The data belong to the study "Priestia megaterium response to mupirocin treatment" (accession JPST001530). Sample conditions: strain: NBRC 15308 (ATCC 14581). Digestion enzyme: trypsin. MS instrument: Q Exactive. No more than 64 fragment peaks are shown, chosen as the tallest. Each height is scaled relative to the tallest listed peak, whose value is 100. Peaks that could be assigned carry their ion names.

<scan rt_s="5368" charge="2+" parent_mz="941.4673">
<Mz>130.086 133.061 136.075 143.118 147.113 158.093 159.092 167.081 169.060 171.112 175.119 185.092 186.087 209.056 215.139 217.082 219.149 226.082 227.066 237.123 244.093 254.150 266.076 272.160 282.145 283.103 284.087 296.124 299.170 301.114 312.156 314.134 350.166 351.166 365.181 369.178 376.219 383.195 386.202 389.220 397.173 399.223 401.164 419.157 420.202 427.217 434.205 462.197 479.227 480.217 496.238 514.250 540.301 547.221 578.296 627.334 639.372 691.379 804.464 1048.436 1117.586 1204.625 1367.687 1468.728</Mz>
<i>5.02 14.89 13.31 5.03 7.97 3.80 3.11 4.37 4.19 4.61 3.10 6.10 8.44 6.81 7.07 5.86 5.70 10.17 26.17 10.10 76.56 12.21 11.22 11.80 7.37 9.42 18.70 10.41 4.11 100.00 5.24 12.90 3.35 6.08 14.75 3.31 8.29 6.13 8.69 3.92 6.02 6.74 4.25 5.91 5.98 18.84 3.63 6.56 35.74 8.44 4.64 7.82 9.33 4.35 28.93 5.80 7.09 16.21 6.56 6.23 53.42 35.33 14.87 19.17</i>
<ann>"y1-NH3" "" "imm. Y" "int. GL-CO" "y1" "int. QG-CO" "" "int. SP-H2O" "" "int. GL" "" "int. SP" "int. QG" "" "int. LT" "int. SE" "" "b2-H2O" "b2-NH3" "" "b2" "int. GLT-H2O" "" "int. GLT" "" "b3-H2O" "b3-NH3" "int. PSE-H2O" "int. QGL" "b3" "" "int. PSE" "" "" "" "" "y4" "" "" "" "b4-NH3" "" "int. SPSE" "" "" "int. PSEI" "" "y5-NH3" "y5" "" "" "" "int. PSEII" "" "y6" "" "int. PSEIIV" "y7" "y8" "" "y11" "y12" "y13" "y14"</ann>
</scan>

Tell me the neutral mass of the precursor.
The m/z less the proton mass (1.00728), all multiplied by 2, is 1880.920 Da.

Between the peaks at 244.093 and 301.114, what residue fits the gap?
The peaks are 57.021 apart, matching glycine (G) with residue mass 57.021.

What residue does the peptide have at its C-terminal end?
K, that is, lysine.

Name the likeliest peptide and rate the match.
1. DQGLTYSPSEIIVCTGAK (confident, 99%)

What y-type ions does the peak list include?
y1, y4, y5, y6, y7, y8, y11, y12, y13 and y14.

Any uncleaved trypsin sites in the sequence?
Zero.

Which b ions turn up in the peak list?
b2 and b3.

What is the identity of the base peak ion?
It is b3 at m/z 301.114: the first 3 residues (DQG), charge 1+.